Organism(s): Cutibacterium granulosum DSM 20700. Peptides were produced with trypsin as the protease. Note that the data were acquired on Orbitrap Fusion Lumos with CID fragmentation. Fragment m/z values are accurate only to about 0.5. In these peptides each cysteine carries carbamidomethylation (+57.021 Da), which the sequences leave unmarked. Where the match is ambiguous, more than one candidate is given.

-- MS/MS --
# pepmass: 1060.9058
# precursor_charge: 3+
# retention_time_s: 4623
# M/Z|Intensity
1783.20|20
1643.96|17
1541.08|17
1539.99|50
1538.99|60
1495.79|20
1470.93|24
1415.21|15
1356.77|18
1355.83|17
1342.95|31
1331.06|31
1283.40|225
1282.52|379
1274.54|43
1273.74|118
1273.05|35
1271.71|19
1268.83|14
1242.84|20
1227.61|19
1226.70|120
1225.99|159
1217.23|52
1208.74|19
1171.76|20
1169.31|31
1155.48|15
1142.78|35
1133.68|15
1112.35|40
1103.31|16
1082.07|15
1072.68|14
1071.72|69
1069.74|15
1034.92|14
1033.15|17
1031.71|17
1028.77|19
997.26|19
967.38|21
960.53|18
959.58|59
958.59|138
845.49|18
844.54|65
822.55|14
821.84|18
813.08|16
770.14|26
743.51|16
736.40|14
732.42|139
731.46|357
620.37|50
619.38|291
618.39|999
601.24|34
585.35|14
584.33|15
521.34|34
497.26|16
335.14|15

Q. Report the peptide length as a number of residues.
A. 29 amino acid residues.

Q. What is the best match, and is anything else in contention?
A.
1) MWTRPSLSVLAIDATPVAEAINILPSVCR 99%

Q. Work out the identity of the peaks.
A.
521.34,y4+
618.39,y5+ +P
731.46,y6+ +L
844.54,y7+ +I
958.59,y8+ +N
1071.72,y9+ +I
1142.78,y10+ +A
1342.95,y12+ +AE
1538.99,y14+ +PV
770.14,y14++
959.58,b8+
1171.76,b10+ +VL
1470.93,b13+ +AID
1169.31,b22++
1225.99,b23++ +I
1282.52,b24++ +L
1331.06,b25++ +P
619.38,y5+ isotope
732.42,y6+ isotope
845.49,y7+ isotope
960.53,b8+ isotope
1072.68,y9+ isotope
1539.99,y14+ isotope

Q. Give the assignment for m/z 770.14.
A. m/z: 770.14 | Ion: y14++ | Description: the last 14 residues (PVAEAINILPSVCR), charge 2+

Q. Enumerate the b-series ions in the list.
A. b8, b10, b13, b22, b23, b24 and b25.

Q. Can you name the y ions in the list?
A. y4, y5, y6, y7, y8, y9, y10, y12 and y14.

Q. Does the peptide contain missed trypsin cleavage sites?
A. No missed cleavages.